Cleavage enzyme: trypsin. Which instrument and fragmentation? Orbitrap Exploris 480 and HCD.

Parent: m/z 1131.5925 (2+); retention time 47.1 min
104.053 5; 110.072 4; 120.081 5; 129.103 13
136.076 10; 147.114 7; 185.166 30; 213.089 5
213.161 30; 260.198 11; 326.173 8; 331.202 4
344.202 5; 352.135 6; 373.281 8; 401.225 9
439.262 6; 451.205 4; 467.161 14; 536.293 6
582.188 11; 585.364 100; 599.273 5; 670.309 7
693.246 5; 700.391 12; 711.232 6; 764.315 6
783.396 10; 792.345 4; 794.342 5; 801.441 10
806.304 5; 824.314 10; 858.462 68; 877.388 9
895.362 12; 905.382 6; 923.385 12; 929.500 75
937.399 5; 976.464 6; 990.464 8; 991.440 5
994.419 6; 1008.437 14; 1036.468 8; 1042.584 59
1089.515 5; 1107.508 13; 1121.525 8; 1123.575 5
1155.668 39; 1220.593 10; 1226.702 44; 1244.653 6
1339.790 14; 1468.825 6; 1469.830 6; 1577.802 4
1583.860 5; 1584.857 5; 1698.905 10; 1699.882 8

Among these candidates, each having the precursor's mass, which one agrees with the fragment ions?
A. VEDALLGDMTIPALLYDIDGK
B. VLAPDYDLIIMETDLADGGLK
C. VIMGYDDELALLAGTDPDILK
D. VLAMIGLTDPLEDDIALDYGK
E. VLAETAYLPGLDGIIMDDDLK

VIMGYDDELALLAGTDPDILK, choice C. b and y ions matched in the spectrum: 1 for A, 4 for B, 22 for C, 2 for D and 3 for E.

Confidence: very strong
Ion assignments: 585.364 = y5; 929.500 = y9; 858.462 = y8; 1042.584 = y10; 1226.702 = y12; 1155.668 = y11; 185.166 = a2; 213.161 = b2; 467.161 = int(MGYD); 1339.790 = y13; 1107.508 = b10; 129.103 = y1-H2O; 923.385 = b8; 700.391 = y6; 260.198 = y2; 801.441 = y7; 1220.593 = b11; 136.076 = imm(Y); 401.225 = b4; 326.173 = int(PDI); 1036.468 = b9; 373.281 = y3; 147.114 = y1; 1469.830 = y14 isotope; 1468.825 = y14; 352.135 = int(MGY); 905.382 = b8-H2O; 344.202 = b3; 104.053 = imm(M); 794.342 = b7; 1584.857 = y15 isotope; 213.089 = int(DP); 1583.860 = y15